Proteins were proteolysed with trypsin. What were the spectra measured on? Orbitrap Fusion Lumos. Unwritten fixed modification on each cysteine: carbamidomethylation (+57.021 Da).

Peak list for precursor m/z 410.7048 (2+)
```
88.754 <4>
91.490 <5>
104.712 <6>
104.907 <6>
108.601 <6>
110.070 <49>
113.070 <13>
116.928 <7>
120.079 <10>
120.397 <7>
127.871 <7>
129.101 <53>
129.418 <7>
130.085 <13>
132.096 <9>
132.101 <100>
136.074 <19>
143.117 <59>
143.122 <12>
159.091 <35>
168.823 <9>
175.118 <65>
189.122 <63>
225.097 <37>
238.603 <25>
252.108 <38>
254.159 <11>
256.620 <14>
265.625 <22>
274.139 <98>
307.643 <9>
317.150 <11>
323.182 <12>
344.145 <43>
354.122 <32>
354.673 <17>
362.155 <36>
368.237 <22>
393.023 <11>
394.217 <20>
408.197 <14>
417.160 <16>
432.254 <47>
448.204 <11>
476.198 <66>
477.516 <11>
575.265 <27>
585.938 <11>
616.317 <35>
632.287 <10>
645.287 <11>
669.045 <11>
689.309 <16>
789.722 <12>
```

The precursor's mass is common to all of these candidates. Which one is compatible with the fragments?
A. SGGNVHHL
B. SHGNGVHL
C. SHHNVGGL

Option C, SHHNVGGL.

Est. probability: 99%
Peak identities:
- y1, 132.101
- b4, 476.198
- y2, 189.122
- imm. H, 110.070
- b3-H2O, 344.145
- b2, 225.097
- b3, 362.155
- b5, 575.265
- b4++, 238.603
- b7, 689.309
- internal HNVG, 408.197
- a4, 448.204
- b6, 632.287
- b6-H2O++, 307.643